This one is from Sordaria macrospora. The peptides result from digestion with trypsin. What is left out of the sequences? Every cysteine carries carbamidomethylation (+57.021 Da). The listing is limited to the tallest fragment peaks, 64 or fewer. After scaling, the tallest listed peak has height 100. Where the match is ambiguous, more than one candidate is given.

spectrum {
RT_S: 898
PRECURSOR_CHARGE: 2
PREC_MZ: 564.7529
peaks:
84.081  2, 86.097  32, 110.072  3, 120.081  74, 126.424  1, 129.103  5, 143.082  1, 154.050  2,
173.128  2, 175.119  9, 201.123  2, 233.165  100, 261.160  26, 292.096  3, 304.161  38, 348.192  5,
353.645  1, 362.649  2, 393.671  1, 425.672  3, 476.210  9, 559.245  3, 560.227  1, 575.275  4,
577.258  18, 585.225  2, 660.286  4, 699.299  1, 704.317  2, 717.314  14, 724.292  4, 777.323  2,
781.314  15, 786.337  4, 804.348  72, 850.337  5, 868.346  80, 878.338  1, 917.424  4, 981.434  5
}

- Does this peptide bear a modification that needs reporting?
  Yes, report oxidation on M5.

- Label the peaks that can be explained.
  175.119 [y1 +R]; 304.161 [y2 +E]; 476.210 [y4 +GD]; 577.258 [y5 +T]; 724.292 [y6 +M[+15.9949]]; 362.649 [y6++]; 781.314 [y7 +G]; 868.346 [y8 +S]; 981.434 [y9 +L]; 261.160 [b2 +FL]; 348.192 [b3 +S]; 559.245 [y5-H2O]; 560.227 [y5-NH3]; 353.645 [y6-H2O++]; 717.314 [y7-CH4SO]; 804.348 [y8-CH4SO]; 850.337 [y8-H2O]; 425.672 [y8-H2O++]; 233.165 [a2]; 173.128 [int LS-CO]; 201.123 [int LS]; 292.096 [int SGM[+15.9949]]; 86.097 [imm(L/I)]; 120.081 [imm(F)]

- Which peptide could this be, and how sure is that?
  FLSGM[+15.9949]TGDER
Posterior probability: 99%

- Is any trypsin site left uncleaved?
  Zero missed sites.

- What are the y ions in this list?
  y1, y2, y4, y5, y6, y7, y8 and y9.